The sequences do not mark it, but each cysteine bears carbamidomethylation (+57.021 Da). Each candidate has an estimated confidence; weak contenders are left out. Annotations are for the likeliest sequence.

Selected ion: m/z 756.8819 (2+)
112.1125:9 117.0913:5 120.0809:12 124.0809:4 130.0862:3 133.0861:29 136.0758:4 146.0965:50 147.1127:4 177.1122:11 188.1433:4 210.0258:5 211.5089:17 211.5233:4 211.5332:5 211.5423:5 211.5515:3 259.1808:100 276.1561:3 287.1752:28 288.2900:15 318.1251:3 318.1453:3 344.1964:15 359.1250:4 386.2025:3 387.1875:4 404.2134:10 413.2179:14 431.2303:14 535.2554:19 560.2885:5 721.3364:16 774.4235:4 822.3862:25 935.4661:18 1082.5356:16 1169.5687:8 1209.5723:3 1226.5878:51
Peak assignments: a1 (112.1125), imm F (120.0809), y1-NH3 (130.0862), y1 (147.1127), a2 (259.1808), y2 (276.1561), b2 (287.1752), internal WM (318.1251), b3 (344.1964), y3-H2O (386.2025), y3-NH3 (387.1875), y3 (404.2134), b4-H2O (413.2179), b4 (431.2303), y4 (535.2554), b5-H2O (560.2885), y5 (721.3364), b7-H2O (774.4235), y6 (822.3862), y7 (935.4661), y8 (1082.5356), y9 (1169.5687), y10-NH3 (1209.5723), y10 (1226.5878)
Peptide matches:
#1 [+26.0157]-IFGSFLTWMQEK (more likely than not, 80%)
Precursor neutral mass: 1511.749 Da

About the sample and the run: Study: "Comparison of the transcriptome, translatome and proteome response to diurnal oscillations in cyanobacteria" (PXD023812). Sample source (organism): Synechocystis sp. PCC 6803 substr. GT-I. Proteins were digested with trypsin. Which instrument and fragmentation? Q Exactive HF and HCD.